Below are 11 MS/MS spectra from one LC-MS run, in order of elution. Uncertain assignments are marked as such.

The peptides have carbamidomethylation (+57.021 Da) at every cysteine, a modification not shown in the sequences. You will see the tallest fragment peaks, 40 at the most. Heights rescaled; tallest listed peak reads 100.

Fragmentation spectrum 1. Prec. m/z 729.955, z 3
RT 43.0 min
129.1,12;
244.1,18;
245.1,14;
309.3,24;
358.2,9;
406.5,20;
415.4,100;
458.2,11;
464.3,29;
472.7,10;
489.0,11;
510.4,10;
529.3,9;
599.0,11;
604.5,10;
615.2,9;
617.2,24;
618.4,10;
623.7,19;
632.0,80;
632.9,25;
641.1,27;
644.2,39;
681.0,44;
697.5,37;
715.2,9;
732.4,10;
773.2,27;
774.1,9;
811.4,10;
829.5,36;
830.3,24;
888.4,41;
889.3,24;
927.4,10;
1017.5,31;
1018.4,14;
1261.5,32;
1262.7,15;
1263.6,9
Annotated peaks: 715.2 = y6 | 358.2 = y6 2+ | 927.4 = y8 +PD | 464.3 = y8 2+ | 458.2 = b4 | 529.3 = b5 +A | 644.2 = b6 +D | 773.2 = b7 +E | 888.4 = b8 +D | 1017.5 = b9 +E | 1261.5 = b11 +ED | 604.5 = b15 3+ | 129.1 = y1-H2O | 617.2 = y6-H3PO4 | 309.3 = y6-H3PO4 2+ | 732.4 = y7-H3PO4 | 829.5 = y8-H3PO4 | 415.4 = y8-H3PO4 2+ or y7 2+ | 472.7 = y12 3+ or y9-H3PO4 2+ | 697.5 = precursor-H3PO4 3+ | 618.4 = y6-H3PO4 13C | 774.1 = b7 13C | 889.3 = b8 13C | 1018.4 = b9 13C | 1262.7 = b11 13C
Best hit: ARDDADEDEEDPDT(+79.97)RSSGK (confidence 0.65); or ARDDADEDEEDPDTRS(+79.97)SGK (confidence 0.15); or ARDDADEDEEDPDTRSS(+79.97)GK (confidence 0.15)
The peaks do not settle the modification site.
Protein: V-type proton ATPase subunit B (VMA2, P16140)

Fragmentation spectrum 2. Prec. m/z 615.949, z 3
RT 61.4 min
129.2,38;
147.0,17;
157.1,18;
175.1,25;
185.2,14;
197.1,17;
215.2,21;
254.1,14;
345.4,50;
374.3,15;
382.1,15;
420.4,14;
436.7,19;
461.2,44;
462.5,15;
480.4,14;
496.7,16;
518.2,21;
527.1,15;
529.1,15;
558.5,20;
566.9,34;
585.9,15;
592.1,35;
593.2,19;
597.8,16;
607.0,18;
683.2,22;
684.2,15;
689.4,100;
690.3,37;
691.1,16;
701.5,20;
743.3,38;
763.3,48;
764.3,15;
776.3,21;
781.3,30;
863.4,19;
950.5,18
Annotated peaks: 175.1 = y1 +R | 374.3 = y3 +AQ | 461.2 = y4 +S | 689.4 = y6 +PM | 345.4 = y6 2+ | 776.3 = y7 +S | 863.4 = y8 +S | 950.5 = y9 +S | 157.1 = y1-H2O | 781.3 = b7-H2O | 763.3 = b15-H2O 2+ | 129.2 = a1 | 690.3 = y6 13C
Best hit: RLSTSSS(+79.97)PSSSPMSAQR (confidence 0.35); or RLS(+79.97)TSSSPSSSPMSAQR (confidence 0.20); or RLSTS(+79.97)SSPSSSPMSAQR (confidence 0.15); or RLSTSS(+79.97)SPSSSPMSAQR (confidence 0.15)
The peaks do not settle the modification site.
Protein: Protein phosphatase type 2A regulatory subunit RTS3 (RTS3, P53289)

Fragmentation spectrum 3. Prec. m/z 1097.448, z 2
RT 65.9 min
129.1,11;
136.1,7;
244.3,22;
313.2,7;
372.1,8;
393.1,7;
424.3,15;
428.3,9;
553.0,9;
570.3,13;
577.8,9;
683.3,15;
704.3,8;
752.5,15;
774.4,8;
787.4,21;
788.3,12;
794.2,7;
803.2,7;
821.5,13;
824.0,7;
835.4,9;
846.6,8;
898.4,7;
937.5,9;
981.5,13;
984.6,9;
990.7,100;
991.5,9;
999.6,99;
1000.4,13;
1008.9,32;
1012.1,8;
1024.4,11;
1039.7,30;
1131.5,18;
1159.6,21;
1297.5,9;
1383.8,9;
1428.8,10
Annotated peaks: 244.3 = y2 +PK | 704.3 = y12 2+ | 787.4 = b7 | 1159.6 = b11 | 1024.4 = b18 2+ | 313.2 = y3-H3PO4 | 393.1 = y3-H2O | 570.3 = y5-H3PO4 | 683.3 = y6-H3PO4 | 937.5 = y8-H3PO4 | 1428.8 = b14-H3PO4 | 1131.5 = a11 | 129.1 = a1 or y1-H2O | 788.3 = b7 13C
Best hit: RANSNEDGESVSS(+79.97)IQES(+79.97)PK (confidence 0.50); or RANSNEDGESVS(+79.97)SIQES(+79.97)PK (confidence 0.35)
The peaks do not settle the modification site.
Protein: EH domain-containing and endocytosis protein 1 (EDE1, P34216)

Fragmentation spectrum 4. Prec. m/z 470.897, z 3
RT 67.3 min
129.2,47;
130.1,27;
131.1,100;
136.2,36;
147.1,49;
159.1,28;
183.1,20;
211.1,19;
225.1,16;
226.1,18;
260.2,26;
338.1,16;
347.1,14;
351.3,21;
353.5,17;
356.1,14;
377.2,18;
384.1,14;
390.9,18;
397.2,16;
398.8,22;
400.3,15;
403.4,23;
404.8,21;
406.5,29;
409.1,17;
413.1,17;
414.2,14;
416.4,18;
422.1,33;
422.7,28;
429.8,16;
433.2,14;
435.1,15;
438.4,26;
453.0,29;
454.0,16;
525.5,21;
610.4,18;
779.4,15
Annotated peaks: 147.1 = y1 +K | 260.2 = y2 +L | 610.4 = y5 +NHV | 159.1 = b2 +SA | 129.2 = y1-H2O | 409.1 = b9-H3PO4 2+ | 131.1 = a2 | 413.1 = b4 or y7 2+ | 438.4 = precursor-H3PO4 3+
Best hit: SAS(+79.97)SSSTINHVLK (confidence 0.40); or S(+79.97)ASSSSTINHVLK (confidence 0.15); or SASS(+79.97)SSTINHVLK (confidence 0.15); or SASSS(+79.97)STINHVLK (confidence 0.05)
The peaks do not settle the modification site.

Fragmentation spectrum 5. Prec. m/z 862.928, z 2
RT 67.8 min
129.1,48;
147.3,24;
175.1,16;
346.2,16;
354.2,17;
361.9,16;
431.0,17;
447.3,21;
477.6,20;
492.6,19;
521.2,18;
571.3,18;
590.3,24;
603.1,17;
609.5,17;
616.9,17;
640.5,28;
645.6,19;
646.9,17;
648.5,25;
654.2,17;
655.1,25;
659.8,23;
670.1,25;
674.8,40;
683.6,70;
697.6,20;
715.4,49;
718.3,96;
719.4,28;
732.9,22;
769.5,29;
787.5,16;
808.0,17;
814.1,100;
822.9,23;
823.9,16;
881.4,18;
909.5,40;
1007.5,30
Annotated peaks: 147.3 = y1 +K | 346.2 = y4 +GAA | 447.3 = y5 +T | 718.3 = y8 +PSS | 1007.5 = b10 | 129.1 = y1-H2O | 354.2 = b4-H3PO4 | 683.6 = b8-H3PO4 | 909.5 = b10-H3PO4 | 670.1 = b15-H3PO4 2+ | 814.1 = precursor-H3PO4 2+ | 719.4 = y8 13C
Best hit: GGRT(+79.97)ASGNIIPSSTGAAK (confidence 0.50); or GGRTAS(+79.97)GNIIPSSTGAAK (confidence 0.35)
The peaks do not settle the modification site.

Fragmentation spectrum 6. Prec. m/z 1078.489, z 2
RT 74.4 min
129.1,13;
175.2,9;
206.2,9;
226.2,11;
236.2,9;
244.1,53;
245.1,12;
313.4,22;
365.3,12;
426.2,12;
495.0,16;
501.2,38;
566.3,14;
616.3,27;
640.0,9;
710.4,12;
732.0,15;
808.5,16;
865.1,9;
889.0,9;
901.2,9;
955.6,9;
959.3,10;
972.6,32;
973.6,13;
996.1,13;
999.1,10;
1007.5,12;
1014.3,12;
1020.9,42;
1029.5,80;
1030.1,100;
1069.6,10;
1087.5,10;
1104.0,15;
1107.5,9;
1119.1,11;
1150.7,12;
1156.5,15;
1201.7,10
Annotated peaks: 244.1 = y2 +PK | 955.6 = y8 | 501.2 = b5 | 616.3 = b6 +D | 972.6 = b10 | 226.2 = y2-H2O | 313.4 = y3-H3PO4 | 426.2 = y4-H3PO4 | 901.2 = y18-H3PO4 2+ | 129.1 = a1 or y1-H2O | 1201.7 = y11-H3PO4 or b12 | 1029.5 = precursor-H3PO4 2+ | 1069.6 = precursor-H2O 2+ | 973.6 = b10 13C
Best hit: RTAGDDGALDQTENTSIS(+79.97)PK (confidence 0.80); or RTAGDDGALDQTENTS(+79.97)ISPK (confidence 0.05)
The peaks do not settle the modification site.
Protein: Suppressor of mar1-1 protein (SUM1, P46676)

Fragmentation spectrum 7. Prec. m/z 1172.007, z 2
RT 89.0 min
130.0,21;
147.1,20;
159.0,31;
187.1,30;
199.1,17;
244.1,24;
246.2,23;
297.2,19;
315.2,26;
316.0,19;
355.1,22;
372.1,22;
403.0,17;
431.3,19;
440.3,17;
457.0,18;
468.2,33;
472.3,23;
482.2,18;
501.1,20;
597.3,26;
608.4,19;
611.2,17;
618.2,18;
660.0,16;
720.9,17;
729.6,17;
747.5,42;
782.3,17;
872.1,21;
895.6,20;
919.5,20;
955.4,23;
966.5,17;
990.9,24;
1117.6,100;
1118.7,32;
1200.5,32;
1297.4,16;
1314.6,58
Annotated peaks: 147.1 = y1 +K | 246.2 = y2 +V | 747.5 = y7 | 919.5 = y9 +GD | 1117.6 = y11 +PT | 187.1 = b2 +DA | 315.2 = b3 +Q | 372.1 = b4 +G | 501.1 = b5 +E | 1200.5 = y12-H3PO4 | 1314.6 = y13-H3PO4 | 297.2 = b3-H2O | 355.1 = b4-NH3 | 159.0 = a2 | 1118.7 = y11 13C
Best hit: DAQGEESTINT(+79.97)PTGDESGEVVK (confidence 0.90)
Matched intensity: 50%; Protein: Nucleolar protein 13 (NOP13, P53883)

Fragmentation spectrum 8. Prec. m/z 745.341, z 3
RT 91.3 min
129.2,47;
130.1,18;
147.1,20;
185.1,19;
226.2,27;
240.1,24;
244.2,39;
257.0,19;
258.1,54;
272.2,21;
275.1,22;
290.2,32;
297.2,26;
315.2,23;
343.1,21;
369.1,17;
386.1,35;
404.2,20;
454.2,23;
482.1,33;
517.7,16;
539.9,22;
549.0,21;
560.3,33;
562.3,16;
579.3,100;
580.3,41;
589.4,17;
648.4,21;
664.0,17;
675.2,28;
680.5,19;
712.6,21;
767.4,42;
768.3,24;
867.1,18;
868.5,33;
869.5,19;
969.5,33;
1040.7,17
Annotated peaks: 272.2 = y2 +PR | 482.1 = y4 +PL | 579.3 = y5 +P | 290.2 = y5 2+ | 680.5 = y6 +T | 767.4 = y7 +S | 868.5 = y8 +T | 969.5 = y9 +T | 1040.7 = y10 +A | 244.2 = b3-H3PO4 | 549.0 = b11-H3PO4 2+ | 147.1 = a2 | 562.3 = b10 2+ or y5-NH3 | 675.2 = b13-NH3 2+ or b13-H2O 2+ | 712.6 = precursor-H3PO4 3+ | 580.3 = y5 13C | 869.5 = y8 13C
Best hit: SSS(+79.97)S(+79.97)RNSVSAAATTSTPPLPR (confidence 0.15); or S(+79.97)SSS(+79.97)RNSVSAAATTSTPPLPR (confidence 0.15); or S(+79.97)S(+79.97)SSRNSVSAAATTSTPPLPR (confidence 0.15); or SS(+79.97)SS(+79.97)RNSVSAAATTSTPPLPR (confidence 0.10)
The peaks do not settle the modification site.

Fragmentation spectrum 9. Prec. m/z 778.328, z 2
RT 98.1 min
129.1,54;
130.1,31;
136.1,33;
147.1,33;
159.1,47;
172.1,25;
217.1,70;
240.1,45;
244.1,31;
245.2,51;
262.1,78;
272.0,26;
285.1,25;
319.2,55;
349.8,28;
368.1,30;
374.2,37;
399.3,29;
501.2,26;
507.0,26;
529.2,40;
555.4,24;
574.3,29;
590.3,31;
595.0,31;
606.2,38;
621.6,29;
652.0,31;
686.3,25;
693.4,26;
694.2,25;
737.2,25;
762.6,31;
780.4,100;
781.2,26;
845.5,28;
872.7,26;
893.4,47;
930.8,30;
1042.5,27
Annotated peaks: 147.1 = y1 +K | 319.2 = y3 +GD | 606.2 = y6 +SSI | 693.4 = y7 +S | 780.4 = y8 +S | 893.4 = y9 +L | 129.1 = y1-H2O | 501.2 = y5-H2O | 555.4 = y11-H2O 2+ | 244.1 = b2-H2O or y2-H2O | 262.1 = y2 or b2 | 781.2 = y8 13C
Best hit: M(+15.99)NS(+79.97)SFLSSSSIGDK (confidence 0.60); or M(+15.99)NSS(+79.97)FLSSSSIGDK (confidence 0.35)
The peaks do not settle the modification site.
Protein: Uncharacterized transporter YBR287W (YBR287W, P38355)

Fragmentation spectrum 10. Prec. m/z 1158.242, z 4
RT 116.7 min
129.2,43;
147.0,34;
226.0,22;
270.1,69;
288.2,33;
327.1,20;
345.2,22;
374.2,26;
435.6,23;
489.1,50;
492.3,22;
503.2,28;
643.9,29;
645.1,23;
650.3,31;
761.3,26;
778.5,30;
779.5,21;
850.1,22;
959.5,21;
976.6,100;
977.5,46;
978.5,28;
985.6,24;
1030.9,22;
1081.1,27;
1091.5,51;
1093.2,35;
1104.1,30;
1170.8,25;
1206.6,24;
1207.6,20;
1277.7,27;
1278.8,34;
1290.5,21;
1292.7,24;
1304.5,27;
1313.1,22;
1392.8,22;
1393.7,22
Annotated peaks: none
Best hit: unassigned

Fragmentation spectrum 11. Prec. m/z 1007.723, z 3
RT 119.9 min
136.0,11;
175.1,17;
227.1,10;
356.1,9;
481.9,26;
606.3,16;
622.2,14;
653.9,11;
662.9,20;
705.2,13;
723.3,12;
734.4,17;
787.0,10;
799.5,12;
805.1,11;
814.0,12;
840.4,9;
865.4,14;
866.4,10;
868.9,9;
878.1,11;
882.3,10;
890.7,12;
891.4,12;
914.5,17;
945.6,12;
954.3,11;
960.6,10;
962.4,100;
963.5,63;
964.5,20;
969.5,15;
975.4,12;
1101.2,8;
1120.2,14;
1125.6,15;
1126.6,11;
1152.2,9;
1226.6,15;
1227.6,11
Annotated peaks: 175.1 = y1 +R | 606.3 = y5 | 734.4 = y6 +Q | 865.4 = y7 +M | 962.4 = y8 +P | 481.9 = y8 2+ | 1125.6 = y9 +Y | 1226.6 = y10 +T | 805.1 = y14 2+ | 840.4 = y15 2+ +A | 975.4 = b8 | 814.0 = b15-H3PO4 2+ | 136.0 = immonium Y | 866.4 = y7 13C | 963.5 = y8 13C | 1126.6 = y9 13C | 1227.6 = y10 13C
Best hit: SDEEHTFET(+79.97)ADAGS(+79.97)SATYPMQCSALR (confidence 0.15); or S(+79.97)DEEHTFETADAGS(+79.97)SATYPMQCSALR (confidence 0.15); or SDEEHTFET(+79.97)ADAGSS(+79.97)ATYPMQCSALR (confidence 0.15); or S(+79.97)DEEHTFETADAGSS(+79.97)ATYPMQCSALR (confidence 0.10)
The peaks do not settle the modification site.

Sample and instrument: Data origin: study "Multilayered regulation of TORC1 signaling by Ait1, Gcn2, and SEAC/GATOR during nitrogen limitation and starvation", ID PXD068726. Species sampled: Saccharomyces cerevisiae. Proteins were cut into peptides with trypsin. MS used: Orbitrap Fusion Lumos. Expect fragment mass errors of up to 0.5 m/z.